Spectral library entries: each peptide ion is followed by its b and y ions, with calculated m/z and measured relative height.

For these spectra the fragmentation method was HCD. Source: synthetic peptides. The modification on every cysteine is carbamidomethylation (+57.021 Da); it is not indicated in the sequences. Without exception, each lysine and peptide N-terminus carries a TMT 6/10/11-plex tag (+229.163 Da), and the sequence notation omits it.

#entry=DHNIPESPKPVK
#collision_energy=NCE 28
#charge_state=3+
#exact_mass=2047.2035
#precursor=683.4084
# ProductMz	INTENSITY	label
298.6531	4	b3++
345.1971	24	b1
355.1952	3	b4++
376.2757	10	y1
482.2561	9	b2
513.8574	40	y5++
557.3734	54	y6++
572.3969	26	y3
596.2990	15	b3
621.8947	2	y7++
670.4211	100	y8++
709.3831	40	b4
726.9631	11	y9++
738.9142	28	b9++
783.9846	9	y10++
836.9748	4	b11++
852.5141	17	y11++
935.4784	15	b6
1022.5104	7	b7
1026.7075	3	y5
1339.8350	3	y8

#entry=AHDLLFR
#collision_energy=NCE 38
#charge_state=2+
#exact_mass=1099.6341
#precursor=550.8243
# ProductMz	INTENSITY	label
175.1190	100	y1
301.2073	19	b1
322.1874	7	y2
333.6923	24	b4++
390.2343	7	b5++
400.7243	3	y6++
435.2714	3	y3
438.2662	5	b2
548.3555	44	y4
553.2932	55	b3
663.3824	8	y5
666.3773	19	b4
779.4613	14	b5
800.4413	9	y6

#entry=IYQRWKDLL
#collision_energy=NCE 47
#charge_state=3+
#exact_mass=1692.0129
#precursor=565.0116
# ProductMz	INTENSITY	label
132.1019	8	y1
245.1860	3	y2
343.2543	100	b1
395.7423	14	b4++
488.7820	2	b5++
506.3176	44	b2
594.3585	5	y7++
634.3762	18	b3
675.8902	5	y8++
717.4708	9	y4
790.4773	5	b4
903.5501	4	y5
976.5566	5	b5

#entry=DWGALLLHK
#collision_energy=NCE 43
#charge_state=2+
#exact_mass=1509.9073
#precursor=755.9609
# ProductMz	INTENSITY	label
345.1971	94	b1
376.2757	100	y1
513.3347	82	y2
531.2765	18	b2
588.2979	43	b3
626.4187	33	y3
659.3350	96	b4
739.5027	18	y4
772.4191	92	b5
852.5869	5	y5
885.5032	58	b6
923.6240	4	y6
980.6454	5	y7
998.5872	16	b7
1135.6461	3	b8
1166.7247	5	y8